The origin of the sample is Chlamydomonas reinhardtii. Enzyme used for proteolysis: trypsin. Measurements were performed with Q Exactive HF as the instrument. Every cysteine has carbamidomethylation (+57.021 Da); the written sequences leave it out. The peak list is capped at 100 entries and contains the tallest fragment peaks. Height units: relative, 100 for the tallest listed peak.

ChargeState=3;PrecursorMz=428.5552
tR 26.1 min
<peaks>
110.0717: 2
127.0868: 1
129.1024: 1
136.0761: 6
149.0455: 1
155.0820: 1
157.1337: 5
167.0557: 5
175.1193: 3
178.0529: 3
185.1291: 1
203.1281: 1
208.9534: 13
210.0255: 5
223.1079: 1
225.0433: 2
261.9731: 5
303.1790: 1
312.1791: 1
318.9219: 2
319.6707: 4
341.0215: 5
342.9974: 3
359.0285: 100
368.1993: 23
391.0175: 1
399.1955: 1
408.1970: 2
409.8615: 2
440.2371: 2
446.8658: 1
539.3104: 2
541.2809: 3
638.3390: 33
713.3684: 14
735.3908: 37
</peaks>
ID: ALYSNPPTHGAR [0.99]
Molecular formula: C56H86N18O17
Calculated mass: 1282.6418 Da
Error: +1.5 ppm
Share of listed intensity explained: 41%
Bond coverage: 7 of 11
Protein match: Aspartate aminotransferase (CHLRE_02g097900v5, A8I263)
Residues: 310-321
Measured neutral mass: 1282.644 Da
Peaks accounted for:
110.0717 → immonium H
136.0761 → immonium Y
157.1337 → a2
175.1193 → y1
185.1291 → b2
303.1790 → y3
319.6707 → y6^2
368.1993 → y7^2
440.2371 → y4
541.2809 → y5
638.3390 → y6
735.3908 → y7